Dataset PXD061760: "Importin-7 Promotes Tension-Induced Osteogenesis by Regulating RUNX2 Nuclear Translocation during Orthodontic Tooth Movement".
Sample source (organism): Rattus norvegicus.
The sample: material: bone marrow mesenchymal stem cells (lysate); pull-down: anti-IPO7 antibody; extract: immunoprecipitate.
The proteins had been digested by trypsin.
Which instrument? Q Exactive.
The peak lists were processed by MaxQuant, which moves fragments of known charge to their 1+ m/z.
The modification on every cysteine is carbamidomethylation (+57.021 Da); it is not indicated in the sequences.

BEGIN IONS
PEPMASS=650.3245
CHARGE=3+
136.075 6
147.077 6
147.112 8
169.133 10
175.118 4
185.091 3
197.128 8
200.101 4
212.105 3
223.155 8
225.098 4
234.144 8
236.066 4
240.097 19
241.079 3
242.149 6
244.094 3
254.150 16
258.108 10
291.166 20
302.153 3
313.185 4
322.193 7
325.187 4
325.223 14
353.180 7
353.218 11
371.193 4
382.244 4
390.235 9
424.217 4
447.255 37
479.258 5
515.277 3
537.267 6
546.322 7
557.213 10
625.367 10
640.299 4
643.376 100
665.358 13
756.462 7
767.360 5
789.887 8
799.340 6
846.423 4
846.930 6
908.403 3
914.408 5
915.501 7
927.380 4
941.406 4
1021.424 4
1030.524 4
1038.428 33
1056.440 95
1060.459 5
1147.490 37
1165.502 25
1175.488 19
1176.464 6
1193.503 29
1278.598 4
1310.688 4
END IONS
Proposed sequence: EQLAQAMFDHIPVGVGSK plus a sodium ion in place of a proton (+21.982 Da), site not determined (prob. 0.90)
Observed mass: 1947.952 Da
Ion assignments: 147.112 [y1], 169.133 [int(PV-28)], 197.128 [int(PV)], 200.101 [int(AQ)], 234.144 [y2], 240.097 [b2-18], 241.079 [b2-17], 242.149 [int(QL)], 254.150 [int(PVG)], 258.108 [b2], 291.166 [y3], 313.185 [y7-18^2+], 322.193 [y7^2+], 353.180 [b3-18], 353.218 [int(PVGV)], 371.193 [b3], 390.235 [y4], 424.217 [b4-18], 447.255 [y5], 546.322 [y6], 625.367 [y7-18], 643.376 [y7], 756.462 [y8], 789.887 [y15^2+], 846.423 [y16^2+], 846.930 [y16^2+ 13C], 1030.524 [y10], 1038.428 [b9-18], 1056.440 [b9], 1165.502 [a10], 1175.488 [b10-18], 1176.464 [b10-17], 1193.503 [b10]